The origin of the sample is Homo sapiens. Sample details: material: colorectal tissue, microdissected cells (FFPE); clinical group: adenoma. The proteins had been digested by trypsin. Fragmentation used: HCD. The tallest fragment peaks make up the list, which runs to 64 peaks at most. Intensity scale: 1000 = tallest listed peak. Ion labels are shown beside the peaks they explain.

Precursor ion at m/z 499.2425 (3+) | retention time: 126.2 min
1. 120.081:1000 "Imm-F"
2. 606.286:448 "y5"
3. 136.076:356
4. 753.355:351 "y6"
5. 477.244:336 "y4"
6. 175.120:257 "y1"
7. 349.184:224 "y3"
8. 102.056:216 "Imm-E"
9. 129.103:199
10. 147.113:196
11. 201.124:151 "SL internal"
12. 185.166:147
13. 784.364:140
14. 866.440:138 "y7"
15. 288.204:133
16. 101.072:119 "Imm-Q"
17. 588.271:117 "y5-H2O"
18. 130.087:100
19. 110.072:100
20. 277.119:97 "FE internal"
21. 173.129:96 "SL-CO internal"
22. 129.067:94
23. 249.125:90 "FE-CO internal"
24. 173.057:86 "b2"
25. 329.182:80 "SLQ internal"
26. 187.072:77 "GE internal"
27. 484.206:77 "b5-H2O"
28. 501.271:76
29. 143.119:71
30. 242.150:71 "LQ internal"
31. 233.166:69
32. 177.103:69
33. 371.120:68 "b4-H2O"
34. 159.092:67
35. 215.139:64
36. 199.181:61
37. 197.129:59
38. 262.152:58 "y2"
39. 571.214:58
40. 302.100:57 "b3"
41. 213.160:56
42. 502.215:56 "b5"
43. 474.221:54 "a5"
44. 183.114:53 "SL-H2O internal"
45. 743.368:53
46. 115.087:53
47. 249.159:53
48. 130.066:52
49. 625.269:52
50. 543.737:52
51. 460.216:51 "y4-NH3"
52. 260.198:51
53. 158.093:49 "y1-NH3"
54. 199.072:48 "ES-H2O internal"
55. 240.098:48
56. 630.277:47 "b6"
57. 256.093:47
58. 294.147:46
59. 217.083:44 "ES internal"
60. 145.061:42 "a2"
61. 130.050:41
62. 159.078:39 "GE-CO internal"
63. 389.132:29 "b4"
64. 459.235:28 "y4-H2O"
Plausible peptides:
#1 DGESLQLFEQSSR [high]
Modifications: none
Chemical formula: C62H98N18O25
Precursor error: +7.1 ppm
Bond coverage: 11 of 12
Neutral mass: 1494.706 Da